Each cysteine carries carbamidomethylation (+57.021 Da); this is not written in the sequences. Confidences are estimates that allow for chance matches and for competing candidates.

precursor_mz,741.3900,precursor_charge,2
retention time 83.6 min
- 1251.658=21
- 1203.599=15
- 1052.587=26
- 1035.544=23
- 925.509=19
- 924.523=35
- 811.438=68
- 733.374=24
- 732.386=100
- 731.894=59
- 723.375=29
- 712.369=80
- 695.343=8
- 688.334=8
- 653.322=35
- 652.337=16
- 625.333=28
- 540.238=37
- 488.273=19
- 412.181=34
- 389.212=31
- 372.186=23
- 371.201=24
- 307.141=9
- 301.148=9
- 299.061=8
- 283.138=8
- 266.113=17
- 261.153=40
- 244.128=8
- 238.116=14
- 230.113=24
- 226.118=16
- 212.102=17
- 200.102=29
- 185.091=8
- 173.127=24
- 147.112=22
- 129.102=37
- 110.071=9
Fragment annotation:
147.11 → y1+ +K
261.15 → y2+ +N
389.21 → y3+ +Q
488.27 → y4+ +V
625.33 → y5+ +H
712.37 → y6+ +S
811.44 → y7+ +V
924.52 → y8+ +I
1052.59 → y9+ +Q
1251.66 → y11+ +AQ
230.11 → b2+ +QT
301.15 → b3+ +A
129.10 → y1-H2O+
244.13 → y2-NH3+
371.20 → y3-H2O+
372.19 → y3-NH3+
695.34 → y6-NH3+
1035.54 → y9-NH3+
212.10 → b2-H2O+
283.14 → b3-H2O+
412.18 → b4-NH3+
540.24 → b5-NH3+
652.34 → b6-H2O+
653.32 → b6-NH3+
1203.60 → b11-NH3+
731.89 → p-H2O++
732.39 → p-NH3++
200.10 → internal AQ
110.07 → immonium H
Sequences that fit:
* QTAQQIVSHVQNK as its M+1 isotope, probability 0.90
Mods: none
Monoisotopic mass: 1479.7794 Da
Intensity explained: 83%
Backbone bonds with an ion: 11 of 12
Source protein: Constitutive coactivator of PPAR-gamma-like protein 1 (FAM120A, Q9NZB2)
Position in protein: 117-129

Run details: Species of origin: Homo sapiens. The sample: material: glioblastoma cell line cells. Fragmentation was carried out by HCD.